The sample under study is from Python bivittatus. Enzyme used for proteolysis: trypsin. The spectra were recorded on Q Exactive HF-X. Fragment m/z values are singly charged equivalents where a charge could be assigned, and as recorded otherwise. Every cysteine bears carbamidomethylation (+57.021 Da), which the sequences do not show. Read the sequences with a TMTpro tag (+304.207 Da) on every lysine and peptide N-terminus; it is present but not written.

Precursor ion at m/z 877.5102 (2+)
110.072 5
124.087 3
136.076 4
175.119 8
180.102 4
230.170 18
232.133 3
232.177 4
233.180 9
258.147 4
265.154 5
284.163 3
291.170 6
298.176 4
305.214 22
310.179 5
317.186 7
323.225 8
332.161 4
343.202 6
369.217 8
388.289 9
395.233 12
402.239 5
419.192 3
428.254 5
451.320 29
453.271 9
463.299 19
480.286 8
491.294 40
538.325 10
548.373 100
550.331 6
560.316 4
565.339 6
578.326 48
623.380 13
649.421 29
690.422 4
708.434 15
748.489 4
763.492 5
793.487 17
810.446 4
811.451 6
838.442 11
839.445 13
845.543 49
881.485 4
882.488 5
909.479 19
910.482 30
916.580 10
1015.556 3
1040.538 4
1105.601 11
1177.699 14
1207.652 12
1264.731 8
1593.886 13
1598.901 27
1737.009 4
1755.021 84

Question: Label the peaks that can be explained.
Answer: 451.32 = y1; 548.37 = y2; 649.42 = y3; 748.49 = y4; 845.54 = y5; 916.58 = y6; 491.29 = b1; 578.33 = b2; 838.44 = b4; 909.48 = b5; 1105.60 = b7; 560.32 = b2-H2O; 463.30 = a1; 550.33 = a2; 810.45 = a4; 881.49 = a5; 298.18 = int(PVT); 332.16 = int(PYA); 369.22 = int(APVT); 419.19 = int(SPYA); 136.08 = imm. Y; 305.21 = intact tag

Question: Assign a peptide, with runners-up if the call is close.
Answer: WSPYAPVTPK [0.99]

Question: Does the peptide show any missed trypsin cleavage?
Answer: None.

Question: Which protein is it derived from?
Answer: E3 ubiquitin-protein ligase XIAP (XIAP, A0A9F5IUR5), residues 163 to 172.